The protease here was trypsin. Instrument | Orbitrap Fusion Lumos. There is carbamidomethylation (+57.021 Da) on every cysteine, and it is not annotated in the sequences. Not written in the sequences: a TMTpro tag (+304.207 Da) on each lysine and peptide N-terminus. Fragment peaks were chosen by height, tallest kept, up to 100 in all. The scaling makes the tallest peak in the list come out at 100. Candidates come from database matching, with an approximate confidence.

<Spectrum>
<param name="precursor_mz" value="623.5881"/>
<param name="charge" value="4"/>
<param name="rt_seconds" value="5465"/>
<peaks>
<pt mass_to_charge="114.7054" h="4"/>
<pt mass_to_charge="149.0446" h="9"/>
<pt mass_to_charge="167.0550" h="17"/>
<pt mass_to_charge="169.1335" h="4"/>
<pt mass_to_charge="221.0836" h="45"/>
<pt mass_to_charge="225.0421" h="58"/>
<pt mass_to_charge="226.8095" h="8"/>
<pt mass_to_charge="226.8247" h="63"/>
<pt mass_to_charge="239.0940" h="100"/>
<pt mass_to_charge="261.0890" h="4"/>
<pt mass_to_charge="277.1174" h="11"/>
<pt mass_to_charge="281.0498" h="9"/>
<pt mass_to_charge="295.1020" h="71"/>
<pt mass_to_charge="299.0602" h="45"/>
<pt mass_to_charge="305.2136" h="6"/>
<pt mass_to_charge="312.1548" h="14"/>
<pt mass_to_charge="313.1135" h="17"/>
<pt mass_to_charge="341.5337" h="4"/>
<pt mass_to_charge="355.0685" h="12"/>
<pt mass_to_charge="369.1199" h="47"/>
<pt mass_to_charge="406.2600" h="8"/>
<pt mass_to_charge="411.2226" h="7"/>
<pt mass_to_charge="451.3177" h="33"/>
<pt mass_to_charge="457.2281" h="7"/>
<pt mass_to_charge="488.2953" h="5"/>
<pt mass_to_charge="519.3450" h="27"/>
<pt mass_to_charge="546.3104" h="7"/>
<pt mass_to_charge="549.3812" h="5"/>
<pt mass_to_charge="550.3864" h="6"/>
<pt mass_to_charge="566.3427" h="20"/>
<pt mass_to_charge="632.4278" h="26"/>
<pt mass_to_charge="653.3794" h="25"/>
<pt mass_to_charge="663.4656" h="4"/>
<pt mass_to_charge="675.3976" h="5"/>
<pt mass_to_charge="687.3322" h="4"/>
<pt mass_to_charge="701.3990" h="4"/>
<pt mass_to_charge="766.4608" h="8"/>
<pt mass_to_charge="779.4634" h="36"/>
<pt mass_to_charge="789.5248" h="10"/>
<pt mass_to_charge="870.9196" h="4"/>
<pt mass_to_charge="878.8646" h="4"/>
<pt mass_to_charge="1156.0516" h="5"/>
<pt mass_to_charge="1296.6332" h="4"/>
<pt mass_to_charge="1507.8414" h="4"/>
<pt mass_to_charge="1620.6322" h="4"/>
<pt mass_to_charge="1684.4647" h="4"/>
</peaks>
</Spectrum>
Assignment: TIIM[+15.9949]PVDVFEMELSDK
Conf.: near certain, 99%
Formula: C99[13C]14H185N19[15N]4O34S2
Calculated monoisotopic mass: 2490.3247 Da
Cleavages seen: 8 of 15
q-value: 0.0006
Precursor neutral mass: 2490.323 Da
Order not fixed by the main ion series: P5-E12
Ion assignments: 305.2136: whole tag, 312.1548: internal PVD, 406.2600: b1, 411.2226: internal PVDV, 451.3177: y1, 519.3450: b2, 566.3427: y2, 632.4278: b3, 653.3794: y3, 687.3322: internal PVDVFE, 766.4608: y4, 779.4634: b4